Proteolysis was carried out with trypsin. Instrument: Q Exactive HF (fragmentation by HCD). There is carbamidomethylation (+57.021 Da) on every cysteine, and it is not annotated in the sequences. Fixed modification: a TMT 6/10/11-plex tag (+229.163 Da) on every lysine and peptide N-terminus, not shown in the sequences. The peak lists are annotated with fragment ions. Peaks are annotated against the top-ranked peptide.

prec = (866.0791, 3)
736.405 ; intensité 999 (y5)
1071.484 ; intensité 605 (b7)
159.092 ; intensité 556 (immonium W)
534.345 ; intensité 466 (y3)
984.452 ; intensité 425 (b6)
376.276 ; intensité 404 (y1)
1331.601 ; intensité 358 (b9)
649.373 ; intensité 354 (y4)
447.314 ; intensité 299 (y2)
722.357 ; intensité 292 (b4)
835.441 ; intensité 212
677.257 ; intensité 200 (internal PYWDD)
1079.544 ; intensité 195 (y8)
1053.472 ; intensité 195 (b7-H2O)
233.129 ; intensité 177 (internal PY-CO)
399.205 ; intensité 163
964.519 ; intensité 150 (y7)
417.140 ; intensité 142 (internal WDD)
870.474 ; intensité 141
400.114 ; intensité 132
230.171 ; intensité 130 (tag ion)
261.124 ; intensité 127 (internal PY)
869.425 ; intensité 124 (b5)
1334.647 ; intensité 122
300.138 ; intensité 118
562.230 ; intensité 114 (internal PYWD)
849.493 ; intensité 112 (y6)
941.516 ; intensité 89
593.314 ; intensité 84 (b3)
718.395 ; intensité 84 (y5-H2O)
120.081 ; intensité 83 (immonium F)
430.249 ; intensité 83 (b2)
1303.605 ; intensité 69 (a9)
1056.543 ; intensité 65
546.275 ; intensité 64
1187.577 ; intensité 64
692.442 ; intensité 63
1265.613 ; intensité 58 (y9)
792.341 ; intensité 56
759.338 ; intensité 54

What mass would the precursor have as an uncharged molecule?
The expression (m/z − 1.00728) × 3 evaluates to 2595.215 Da.

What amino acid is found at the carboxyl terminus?
Lysine, K.

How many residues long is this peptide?
Its length is 18 residues.

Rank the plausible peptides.
AEYEFDSPYWDDISDSAK (0.99)

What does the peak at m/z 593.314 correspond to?
What appears at m/z 593.314 is b3, namely the first 3 residues (AEY), charge 1+.

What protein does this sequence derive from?
Calcium/calmodulin-dependent protein kinase type 1 (Camk1, Q63450), residues 233 to 250 (not unique: other genes encoding it, 1).